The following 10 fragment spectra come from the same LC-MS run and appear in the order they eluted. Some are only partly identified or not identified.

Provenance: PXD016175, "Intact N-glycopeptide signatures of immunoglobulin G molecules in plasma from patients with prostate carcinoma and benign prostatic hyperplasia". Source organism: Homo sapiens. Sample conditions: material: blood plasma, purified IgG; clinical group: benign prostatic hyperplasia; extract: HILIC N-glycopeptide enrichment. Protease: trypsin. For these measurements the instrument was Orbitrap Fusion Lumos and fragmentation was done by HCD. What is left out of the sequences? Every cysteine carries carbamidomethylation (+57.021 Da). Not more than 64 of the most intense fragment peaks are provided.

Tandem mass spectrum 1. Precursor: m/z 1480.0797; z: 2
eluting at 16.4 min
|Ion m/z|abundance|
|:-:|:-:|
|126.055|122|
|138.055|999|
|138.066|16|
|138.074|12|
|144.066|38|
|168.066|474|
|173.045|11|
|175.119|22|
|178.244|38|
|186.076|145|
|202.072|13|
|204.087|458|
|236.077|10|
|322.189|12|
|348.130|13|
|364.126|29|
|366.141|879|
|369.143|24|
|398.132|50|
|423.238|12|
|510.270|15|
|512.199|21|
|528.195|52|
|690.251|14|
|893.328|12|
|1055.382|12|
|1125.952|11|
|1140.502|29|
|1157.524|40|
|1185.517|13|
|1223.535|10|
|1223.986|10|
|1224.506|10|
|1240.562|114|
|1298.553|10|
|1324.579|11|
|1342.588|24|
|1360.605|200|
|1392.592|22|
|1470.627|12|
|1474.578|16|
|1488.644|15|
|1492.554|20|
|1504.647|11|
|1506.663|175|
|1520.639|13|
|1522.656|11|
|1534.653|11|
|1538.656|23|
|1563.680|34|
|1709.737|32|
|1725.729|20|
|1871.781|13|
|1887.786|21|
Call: unassigned

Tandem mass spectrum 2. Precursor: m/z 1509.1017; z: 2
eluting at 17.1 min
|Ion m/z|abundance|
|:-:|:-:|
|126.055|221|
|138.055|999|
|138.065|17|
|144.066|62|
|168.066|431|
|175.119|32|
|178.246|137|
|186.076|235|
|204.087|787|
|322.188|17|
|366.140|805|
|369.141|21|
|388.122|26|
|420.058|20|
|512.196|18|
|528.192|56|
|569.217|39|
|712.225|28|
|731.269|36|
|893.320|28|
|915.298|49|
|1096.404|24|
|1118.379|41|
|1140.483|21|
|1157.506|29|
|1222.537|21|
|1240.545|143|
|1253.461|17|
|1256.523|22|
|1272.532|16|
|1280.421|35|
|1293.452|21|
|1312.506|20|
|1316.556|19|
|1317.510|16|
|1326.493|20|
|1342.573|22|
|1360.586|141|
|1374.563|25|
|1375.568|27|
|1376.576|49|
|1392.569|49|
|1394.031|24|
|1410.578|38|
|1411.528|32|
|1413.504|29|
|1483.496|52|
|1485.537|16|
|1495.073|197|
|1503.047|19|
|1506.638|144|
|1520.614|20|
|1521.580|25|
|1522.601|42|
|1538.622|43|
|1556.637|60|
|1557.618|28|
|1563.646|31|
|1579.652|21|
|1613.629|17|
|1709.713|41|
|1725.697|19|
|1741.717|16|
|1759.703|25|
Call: EEQFNSTFR, glycosylated (about 1858 Da of glycan, composition uncertain), taking the precursor as the M+2 isotope peak, 0.90
Matched peaks: oxonium HexNAc fragment at 138.055; oxonium HexNAc fragment at 144.066; oxonium HexNAc-2H2O at 168.066; y1 at 175.119; oxonium HexNAc-H2O at 186.076; oxonium HexNAc at 204.087; y2 at 322.188; oxonium HexHexNAc at 366.140; b3-18 at 369.141; oxonium HexHexNAcFuc at 512.196; oxonium Hex2HexNAc at 528.192; Y0 at 1157.506; Y1 at 1360.586; Y1+Fuc at 1506.638; Y2+Fuc at 1709.713

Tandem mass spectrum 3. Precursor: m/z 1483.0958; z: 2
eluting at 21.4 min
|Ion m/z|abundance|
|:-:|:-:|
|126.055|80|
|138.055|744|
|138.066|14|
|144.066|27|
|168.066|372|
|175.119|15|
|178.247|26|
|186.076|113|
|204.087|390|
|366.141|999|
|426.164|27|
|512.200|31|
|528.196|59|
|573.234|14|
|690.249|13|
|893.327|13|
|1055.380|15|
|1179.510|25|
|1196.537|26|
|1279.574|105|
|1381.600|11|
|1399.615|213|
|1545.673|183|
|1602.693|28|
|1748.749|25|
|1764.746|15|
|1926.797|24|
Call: unidentified

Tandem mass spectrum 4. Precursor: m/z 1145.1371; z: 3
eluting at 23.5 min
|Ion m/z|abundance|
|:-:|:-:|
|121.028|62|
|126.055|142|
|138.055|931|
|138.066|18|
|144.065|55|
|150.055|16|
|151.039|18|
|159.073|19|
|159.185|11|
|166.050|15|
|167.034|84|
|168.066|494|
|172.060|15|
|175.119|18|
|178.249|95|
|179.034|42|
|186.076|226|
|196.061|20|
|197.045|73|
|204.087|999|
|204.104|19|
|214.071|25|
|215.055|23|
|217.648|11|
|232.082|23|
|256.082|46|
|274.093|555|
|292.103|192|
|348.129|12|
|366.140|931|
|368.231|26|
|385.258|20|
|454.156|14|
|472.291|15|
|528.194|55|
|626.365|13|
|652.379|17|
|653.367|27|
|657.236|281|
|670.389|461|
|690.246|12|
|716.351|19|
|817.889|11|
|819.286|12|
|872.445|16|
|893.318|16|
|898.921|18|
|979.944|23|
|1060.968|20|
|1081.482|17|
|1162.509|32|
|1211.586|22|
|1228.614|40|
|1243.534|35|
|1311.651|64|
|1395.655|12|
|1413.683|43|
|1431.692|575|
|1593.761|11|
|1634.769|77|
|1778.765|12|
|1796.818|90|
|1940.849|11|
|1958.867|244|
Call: EN(+2204.77)ISDPTSPLR, 0.90
Monoisotopic mass: 3432.3820 Da | Matched intensity: 85% | Order not shown by the fragments: E1-I3, S4-D5, P6-T7, P9-L10
Matched peaks: oxonium HexNAc fragment at 138.055; oxonium HexNAc fragment at 144.065; oxonium HexNAc-2H2O at 168.066; y1 at 175.119; oxonium HexNAc-H2O at 186.076; oxonium HexNAc at 204.087; oxonium NeuAc-H2O at 274.093; oxonium NeuAc at 292.103; oxonium HexHexNAc at 366.140; y3-17 at 368.231; y3 at 385.258; y4 at 472.291; oxonium Hex2HexNAc at 528.194; y6-18 at 652.379; y6-17 at 653.367; oxonium HexHexNAcNeuAc at 657.236; y6 at 670.389; Y1^2 at 716.351; Y2^2 at 817.889; y8 at 872.445; Y3^2 at 898.921; Y4^2 at 979.944; Y5^2 at 1060.968; Y0 at 1228.614; Y1 at 1431.692; Y2 at 1634.769; Y3 at 1796.818; Y4 at 1958.867

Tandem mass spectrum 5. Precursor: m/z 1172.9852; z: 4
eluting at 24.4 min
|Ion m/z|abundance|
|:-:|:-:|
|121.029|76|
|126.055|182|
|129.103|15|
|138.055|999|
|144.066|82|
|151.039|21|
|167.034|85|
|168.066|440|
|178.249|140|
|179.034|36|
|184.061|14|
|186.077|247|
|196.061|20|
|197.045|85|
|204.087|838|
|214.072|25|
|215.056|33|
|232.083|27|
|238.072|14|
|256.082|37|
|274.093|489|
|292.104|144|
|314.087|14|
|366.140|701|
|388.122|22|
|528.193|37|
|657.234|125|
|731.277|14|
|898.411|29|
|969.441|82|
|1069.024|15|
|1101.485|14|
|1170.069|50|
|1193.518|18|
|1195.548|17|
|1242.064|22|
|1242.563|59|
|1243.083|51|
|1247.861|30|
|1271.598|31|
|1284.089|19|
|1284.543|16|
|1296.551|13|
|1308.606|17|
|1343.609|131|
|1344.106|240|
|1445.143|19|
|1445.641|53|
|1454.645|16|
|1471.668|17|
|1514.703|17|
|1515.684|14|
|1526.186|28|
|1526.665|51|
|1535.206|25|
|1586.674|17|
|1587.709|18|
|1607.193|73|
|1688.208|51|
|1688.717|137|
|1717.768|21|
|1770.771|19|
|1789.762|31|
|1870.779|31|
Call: KEHETCLAPELYNGN(+2204.77)YSTTQK via the M+1 peak, 0.90
Monoisotopic mass: 4686.9159 Da | Matched intensity: 80% | Order not shown by the fragments: K1-L7, P9-E10, N13-K21
Matched peaks: y1-18 at 129.103; oxonium HexNAc fragment at 138.055; oxonium HexNAc fragment at 144.066; oxonium HexNAc-2H2O at 168.066; oxonium HexNAc-H2O at 186.077; oxonium HexNAc at 204.087; oxonium NeuAc-H2O at 274.093; oxonium NeuAc at 292.104; oxonium HexHexNAc at 366.140; oxonium Hex2HexNAc at 528.193; oxonium HexHexNAcNeuAc at 657.234; b7 at 898.411; b8 at 969.441; b10 at 1195.548; Y0^2 at 1242.064; Y0^2 M+1 at 1242.563; y11-17 at 1271.598; b11 at 1308.606; Y1^2 at 1343.609; Y1^2 M+1 at 1344.106; Y2^2 at 1445.143; Y2^2 M+1 at 1445.641; b12-17 at 1454.645; b12 at 1471.668; y13 at 1514.703; Y3^2 at 1526.186; Y4^2 at 1607.193; Y5^2 at 1688.208; Y5^2 M+1 at 1688.717

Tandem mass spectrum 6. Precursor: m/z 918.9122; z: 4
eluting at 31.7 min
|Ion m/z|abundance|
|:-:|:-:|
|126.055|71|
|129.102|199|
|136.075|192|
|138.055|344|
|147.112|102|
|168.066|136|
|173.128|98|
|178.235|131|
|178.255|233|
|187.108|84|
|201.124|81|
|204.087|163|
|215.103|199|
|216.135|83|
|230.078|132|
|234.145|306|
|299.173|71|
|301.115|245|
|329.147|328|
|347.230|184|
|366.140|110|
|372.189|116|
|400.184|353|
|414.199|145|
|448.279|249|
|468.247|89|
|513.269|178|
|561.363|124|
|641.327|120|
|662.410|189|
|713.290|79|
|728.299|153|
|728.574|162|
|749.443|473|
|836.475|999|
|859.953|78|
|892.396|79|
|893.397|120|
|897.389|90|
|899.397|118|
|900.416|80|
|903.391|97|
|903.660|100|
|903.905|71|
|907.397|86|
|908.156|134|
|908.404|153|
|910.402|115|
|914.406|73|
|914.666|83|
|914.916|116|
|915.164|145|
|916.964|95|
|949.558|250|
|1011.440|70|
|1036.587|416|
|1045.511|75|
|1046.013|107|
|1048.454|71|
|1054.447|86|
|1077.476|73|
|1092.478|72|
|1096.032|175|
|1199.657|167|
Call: KGLYIFNLTSLTK with an N-glycan of about 2173 Da, composition not settled, taking the precursor as the M+2 isotope peak, 0.90
Matched peaks: y1-18 at 129.102; immonium Y at 136.075; oxonium HexNAc fragment at 138.055; y1 at 147.112; oxonium HexNAc-2H2O at 168.066; oxonium HexNAc at 204.087; oxonium HexHexNAc at 366.140; y4 at 448.279; Y2+Fuc^4 at 513.269; y6 at 662.410; Y0^2 at 749.443; b7 at 836.475; b8 at 949.558; y9 at 1036.587; y10 at 1199.657

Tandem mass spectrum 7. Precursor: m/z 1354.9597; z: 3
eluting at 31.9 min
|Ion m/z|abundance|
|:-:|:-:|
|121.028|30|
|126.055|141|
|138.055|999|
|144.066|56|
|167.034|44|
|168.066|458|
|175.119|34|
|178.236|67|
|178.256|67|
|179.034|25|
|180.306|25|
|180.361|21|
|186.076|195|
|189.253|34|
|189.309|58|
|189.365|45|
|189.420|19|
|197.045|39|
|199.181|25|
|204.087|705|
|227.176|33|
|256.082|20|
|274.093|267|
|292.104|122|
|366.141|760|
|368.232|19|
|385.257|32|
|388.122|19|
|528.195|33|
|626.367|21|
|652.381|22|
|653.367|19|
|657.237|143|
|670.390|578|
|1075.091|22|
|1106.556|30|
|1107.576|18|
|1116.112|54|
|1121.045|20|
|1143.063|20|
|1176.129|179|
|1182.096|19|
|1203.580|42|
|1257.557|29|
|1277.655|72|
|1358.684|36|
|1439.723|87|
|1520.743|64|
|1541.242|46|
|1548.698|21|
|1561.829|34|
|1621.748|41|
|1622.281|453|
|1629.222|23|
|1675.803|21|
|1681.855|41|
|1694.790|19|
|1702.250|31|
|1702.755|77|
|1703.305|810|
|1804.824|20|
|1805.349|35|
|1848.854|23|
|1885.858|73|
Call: IIVPLNNREN(+1913.68)ISDPTSPLR via the M+1 peak, 0.90
Monoisotopic mass: 4060.8469 Da | Matched intensity: 65% | Order not shown by the fragments: V3-D13, P14-S16, P17-L18
Matched peaks: oxonium HexNAc fragment at 138.055; oxonium HexNAc fragment at 144.066; oxonium HexNAc-2H2O at 168.066; y1 at 175.119; oxonium HexNAc-H2O at 186.076; a2 at 199.181; oxonium HexNAc at 204.087; b2 at 227.176; oxonium NeuAc-H2O at 274.093; oxonium NeuAc at 292.104; oxonium HexHexNAc at 366.141; y3-17 at 368.232; y3 at 385.257; oxonium Hex2HexNAc at 528.195; y6-18 at 652.381; y6-17 at 653.367; oxonium HexHexNAcNeuAc at 657.237; y6 at 670.390; Y1^2 at 1176.129; Y2^2 at 1277.655; Y3^2 at 1358.684; Y4^2 at 1439.723; Y5^2 at 1520.743

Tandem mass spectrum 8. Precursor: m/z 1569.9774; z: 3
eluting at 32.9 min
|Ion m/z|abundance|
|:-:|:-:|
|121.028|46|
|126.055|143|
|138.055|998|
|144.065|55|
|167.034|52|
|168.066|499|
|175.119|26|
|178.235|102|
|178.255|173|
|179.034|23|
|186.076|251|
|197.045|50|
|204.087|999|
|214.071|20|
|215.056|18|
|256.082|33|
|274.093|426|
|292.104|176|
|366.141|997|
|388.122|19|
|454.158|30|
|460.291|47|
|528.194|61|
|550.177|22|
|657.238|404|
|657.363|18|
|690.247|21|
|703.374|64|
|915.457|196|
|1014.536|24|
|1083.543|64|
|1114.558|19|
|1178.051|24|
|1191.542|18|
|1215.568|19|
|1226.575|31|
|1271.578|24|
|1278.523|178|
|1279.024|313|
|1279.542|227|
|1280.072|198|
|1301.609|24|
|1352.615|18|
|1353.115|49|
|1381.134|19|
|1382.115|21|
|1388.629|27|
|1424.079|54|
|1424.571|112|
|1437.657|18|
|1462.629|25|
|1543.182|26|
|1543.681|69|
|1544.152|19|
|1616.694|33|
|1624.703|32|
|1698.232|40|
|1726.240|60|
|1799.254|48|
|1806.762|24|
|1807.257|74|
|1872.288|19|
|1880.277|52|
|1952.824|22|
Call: GLTFQQN(+2350.83)ASSM(+15.99)CVPDQDTAIR via the M+2 peak, 0.90
Monoisotopic mass: 4704.8935 Da | Matched intensity: 68% | Order not shown by the fragments: G1-C12, P14-D15, Q16-D17, T18-I20
Matched peaks: oxonium HexNAc fragment at 138.055; oxonium HexNAc fragment at 144.065; oxonium HexNAc-2H2O at 168.066; y1 at 175.119; oxonium HexNAc-H2O at 186.076; oxonium HexNAc at 204.087; oxonium NeuAc-H2O at 274.093; oxonium NeuAc at 292.104; oxonium HexHexNAc at 366.141; y4 at 460.291; oxonium Hex2HexNAc at 528.194; oxonium HexHexNAcNeuAc at 657.238; y6 at 703.374; y8 at 915.457; y9 at 1014.536; Y0^2 at 1178.051; Y1+Fuc^2 at 1352.615; Y1+Fuc^2 M+1 at 1353.115; Y2^2 at 1381.134; Y4^2 at 1543.182; Y4^2 M+1 at 1543.681

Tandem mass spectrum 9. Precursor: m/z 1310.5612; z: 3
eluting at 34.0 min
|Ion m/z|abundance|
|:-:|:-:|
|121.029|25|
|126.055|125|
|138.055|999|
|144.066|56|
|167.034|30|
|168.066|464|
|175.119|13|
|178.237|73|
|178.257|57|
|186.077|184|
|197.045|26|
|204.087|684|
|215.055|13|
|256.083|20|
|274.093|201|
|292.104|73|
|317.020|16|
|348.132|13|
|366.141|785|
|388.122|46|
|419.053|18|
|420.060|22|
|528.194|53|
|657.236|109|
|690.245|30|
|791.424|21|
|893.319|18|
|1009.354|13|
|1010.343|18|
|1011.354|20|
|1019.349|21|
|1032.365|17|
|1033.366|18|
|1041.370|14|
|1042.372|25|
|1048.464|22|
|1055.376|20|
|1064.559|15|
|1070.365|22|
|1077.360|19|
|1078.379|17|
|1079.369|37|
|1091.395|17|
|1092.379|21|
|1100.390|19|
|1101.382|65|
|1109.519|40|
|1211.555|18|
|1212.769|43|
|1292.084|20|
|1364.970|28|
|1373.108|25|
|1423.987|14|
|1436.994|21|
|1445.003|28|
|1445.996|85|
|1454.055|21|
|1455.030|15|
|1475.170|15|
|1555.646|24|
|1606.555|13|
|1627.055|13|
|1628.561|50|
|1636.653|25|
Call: none found

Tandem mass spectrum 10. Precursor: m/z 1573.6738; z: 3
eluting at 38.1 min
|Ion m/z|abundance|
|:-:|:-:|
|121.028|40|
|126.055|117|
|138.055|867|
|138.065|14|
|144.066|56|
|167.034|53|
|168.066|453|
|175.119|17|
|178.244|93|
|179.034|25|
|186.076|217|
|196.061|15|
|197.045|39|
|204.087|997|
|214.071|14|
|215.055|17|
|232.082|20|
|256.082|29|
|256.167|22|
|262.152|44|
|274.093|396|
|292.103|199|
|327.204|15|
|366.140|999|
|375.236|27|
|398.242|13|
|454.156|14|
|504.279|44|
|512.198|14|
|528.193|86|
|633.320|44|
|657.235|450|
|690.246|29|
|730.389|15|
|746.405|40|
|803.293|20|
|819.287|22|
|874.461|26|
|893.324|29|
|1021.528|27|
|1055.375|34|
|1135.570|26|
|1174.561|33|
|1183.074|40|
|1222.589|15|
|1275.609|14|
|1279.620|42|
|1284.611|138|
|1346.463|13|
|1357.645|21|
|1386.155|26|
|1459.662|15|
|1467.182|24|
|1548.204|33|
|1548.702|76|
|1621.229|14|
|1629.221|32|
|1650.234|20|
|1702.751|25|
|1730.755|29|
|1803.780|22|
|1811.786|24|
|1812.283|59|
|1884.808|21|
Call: AALAAFNAQNNGSNFQLEEISR with an N-glycan of about 2353 Da, composition not settled, taking the precursor as the M+1 isotope peak, 0.90
Matched peaks: oxonium HexNAc fragment at 138.055; oxonium HexNAc fragment at 144.066; oxonium HexNAc-2H2O at 168.066; y1 at 175.119; oxonium HexNAc-H2O at 186.076; oxonium HexNAc at 204.087; b3 at 256.167; y2 at 262.152; b4 at 327.204; oxonium HexHexNAc at 366.140; y3 at 375.236; b5 at 398.242; y4 at 504.279; oxonium Hex2HexNAc at 528.193; y5 at 633.320; b8 at 730.389; y6 at 746.405; y7 at 874.461; y8 at 1021.528; y9 at 1135.570; Y0^2 at 1183.074; y10 at 1222.589; y11 at 1279.620; Y1^2 at 1284.611; Y2^2 at 1386.155; Y3^2 at 1467.182; Y4^2 at 1548.204; Y4^2 M+1 at 1548.702; Y5^2 at 1629.221